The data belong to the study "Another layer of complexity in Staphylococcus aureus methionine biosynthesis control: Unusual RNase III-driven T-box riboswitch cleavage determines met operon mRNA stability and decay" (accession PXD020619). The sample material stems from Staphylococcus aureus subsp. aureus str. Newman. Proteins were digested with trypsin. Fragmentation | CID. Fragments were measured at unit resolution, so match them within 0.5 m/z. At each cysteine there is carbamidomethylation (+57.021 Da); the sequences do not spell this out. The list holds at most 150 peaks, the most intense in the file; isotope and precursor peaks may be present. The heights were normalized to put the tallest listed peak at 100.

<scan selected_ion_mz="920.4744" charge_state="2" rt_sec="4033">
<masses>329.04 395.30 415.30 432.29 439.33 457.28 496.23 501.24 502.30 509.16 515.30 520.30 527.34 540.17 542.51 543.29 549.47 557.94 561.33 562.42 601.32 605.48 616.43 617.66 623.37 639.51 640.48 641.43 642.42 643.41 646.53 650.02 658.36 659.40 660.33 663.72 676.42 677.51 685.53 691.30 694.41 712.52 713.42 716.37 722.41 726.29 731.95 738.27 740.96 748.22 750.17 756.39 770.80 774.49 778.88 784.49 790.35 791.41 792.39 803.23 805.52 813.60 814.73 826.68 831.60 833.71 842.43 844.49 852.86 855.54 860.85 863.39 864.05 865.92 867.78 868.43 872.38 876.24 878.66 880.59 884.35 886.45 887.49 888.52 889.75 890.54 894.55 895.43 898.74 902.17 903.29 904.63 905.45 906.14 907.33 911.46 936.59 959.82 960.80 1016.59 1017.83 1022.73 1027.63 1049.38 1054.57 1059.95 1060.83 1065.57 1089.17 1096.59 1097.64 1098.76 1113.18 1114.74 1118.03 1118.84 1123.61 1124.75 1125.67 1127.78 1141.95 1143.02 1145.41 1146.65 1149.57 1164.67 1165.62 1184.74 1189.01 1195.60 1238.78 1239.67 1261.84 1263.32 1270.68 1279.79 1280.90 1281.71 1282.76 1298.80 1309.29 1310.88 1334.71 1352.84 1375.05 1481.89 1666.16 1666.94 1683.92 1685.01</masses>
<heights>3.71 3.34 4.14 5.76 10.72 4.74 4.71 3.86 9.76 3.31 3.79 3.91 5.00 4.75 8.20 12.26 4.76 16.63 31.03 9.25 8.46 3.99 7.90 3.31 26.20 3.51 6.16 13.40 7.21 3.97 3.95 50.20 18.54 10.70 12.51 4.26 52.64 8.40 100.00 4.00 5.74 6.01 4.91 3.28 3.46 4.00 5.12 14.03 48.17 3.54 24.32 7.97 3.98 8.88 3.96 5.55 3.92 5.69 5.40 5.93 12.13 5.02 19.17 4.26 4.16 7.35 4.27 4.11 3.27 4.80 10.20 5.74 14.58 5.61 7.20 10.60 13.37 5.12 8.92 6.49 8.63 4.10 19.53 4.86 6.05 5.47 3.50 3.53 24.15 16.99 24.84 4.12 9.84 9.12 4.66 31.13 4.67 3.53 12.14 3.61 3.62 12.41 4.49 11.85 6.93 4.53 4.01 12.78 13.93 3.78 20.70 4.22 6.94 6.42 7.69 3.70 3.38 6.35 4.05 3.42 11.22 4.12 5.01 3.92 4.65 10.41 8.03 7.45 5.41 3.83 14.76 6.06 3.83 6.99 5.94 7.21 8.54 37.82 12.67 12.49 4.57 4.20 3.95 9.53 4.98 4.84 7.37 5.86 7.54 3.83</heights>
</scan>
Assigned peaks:
y3 432.29
y4 561.33
y5 676.42
y6 791.41
y7 904.63
y9++ 557.94
y10++ 601.32
y11 1298.80
y11++ 650.02
y12++ 685.53
y13++ 750.17
y14++ 814.73
y15++ 864.05
b5 542.51
b7 726.29
b9 936.59
b10 1049.38
b11 1164.67
y4-H2O 543.29
y5-H2O 658.36
y7-H2O 886.45
y7-NH3 887.49
y9-H2O 1096.59
y9-NH3 1097.64
y11-NH3 1281.71
y13-H2O++ 740.96
b8-H2O or y14-H2O++ 805.52
p-H2O++ 911.46
y4 M+1 562.42
y5 M+1 677.51
y7-NH3 M+1 888.52
y9-NH3 M+1 1098.76
b11 M+1 1165.62
y11-NH3 M+1 1282.76
Potential peptides:
- LVEEAPSPILDDETRR [99%]
PTMs: none
Formula: C78H130N22O29
Monoisotopic mass: 1838.9374 Da
Precursor mass error: -1.7 ppm
Explained intensity: 45%
Backbone bonds with an ion: 12 of 15
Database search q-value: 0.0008
Measured neutral mass: 1838.934 Da
Order not shown by the fragments: P8-I9, T14-R16